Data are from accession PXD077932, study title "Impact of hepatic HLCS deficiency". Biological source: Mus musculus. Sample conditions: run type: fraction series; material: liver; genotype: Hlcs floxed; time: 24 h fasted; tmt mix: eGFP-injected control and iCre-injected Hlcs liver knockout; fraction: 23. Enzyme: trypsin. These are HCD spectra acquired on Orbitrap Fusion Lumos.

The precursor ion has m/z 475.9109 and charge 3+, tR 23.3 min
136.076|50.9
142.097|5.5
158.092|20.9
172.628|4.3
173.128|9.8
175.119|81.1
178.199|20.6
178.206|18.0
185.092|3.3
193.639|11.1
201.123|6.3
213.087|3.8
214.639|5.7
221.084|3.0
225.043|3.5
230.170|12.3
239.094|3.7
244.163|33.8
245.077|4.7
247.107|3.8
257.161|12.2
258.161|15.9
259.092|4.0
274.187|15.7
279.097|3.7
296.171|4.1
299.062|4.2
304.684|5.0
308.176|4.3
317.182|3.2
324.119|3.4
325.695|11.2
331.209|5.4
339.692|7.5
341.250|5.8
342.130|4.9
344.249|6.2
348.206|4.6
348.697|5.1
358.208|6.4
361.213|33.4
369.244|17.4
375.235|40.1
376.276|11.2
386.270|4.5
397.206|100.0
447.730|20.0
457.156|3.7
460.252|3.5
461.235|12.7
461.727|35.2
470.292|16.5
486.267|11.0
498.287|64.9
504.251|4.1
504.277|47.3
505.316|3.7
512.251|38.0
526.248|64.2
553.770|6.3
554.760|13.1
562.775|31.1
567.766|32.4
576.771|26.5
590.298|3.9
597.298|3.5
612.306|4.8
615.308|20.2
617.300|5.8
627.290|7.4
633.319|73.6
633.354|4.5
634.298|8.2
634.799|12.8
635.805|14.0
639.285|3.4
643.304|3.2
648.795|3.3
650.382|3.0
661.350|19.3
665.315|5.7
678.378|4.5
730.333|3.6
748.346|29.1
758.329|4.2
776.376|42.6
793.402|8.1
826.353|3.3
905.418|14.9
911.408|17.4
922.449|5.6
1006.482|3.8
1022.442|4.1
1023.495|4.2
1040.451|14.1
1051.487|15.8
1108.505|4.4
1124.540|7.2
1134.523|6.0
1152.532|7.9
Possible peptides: {"[TMT6plex]-REYDEETVR": "99%"}
PTMs: a TMT 6/10/11-plex tag on the N-terminus
Error: +0.7 ppm
Matched intensity: 67%
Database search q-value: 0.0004
Species: Mus musculus
Observed mass: 1424.711 Da
Stretches of unproven order: none
Peaks accounted for: 397.206 = b4²⁺ | 175.119 = y1 | 633.319 = y5 | 498.287 = b2-NH3 | 526.248 = b6²⁺ | 136.076 = imm(Y) | 504.277 = y4 | 776.376 = b4-NH3 | 375.235 = y3 | 461.727 = b5²⁺ | 567.766 = b7-H2O²⁺ | 748.346 = y6 | 576.771 = b7²⁺ | 158.092 = y1-NH3 | 615.308 = y5-H2O | 661.350 = b3-NH3 | 911.408 = y7 | 258.161 = b2²⁺ | 1051.487 = b6 | 274.187 = y2 | 905.418 = b5-NH3 | 1040.451 = y8 | 230.170 = whole tag | 257.161 = y2-NH3 | 193.639 = b1²⁺ | 486.267 = y4-H2O | 173.128 = internal-TV-CO | 793.402 = b4 | 1152.532 = b7 | 339.692 = b3²⁺ | 1124.540 = a7 | 358.208 = y3-NH3 | 201.123 = internal-TV | 1134.523 = b7-H2O | 617.300 = b8-H2O²⁺ | 922.449 = b5 | 245.077 = internal-DE | 386.270 = b1 | 678.378 = b3 | 1023.495 = a6 | 1022.442 = y8-H2O | 259.092 = internal-EE | 279.097 = internal-YD | 730.333 = y6-H2O | 650.382 = a3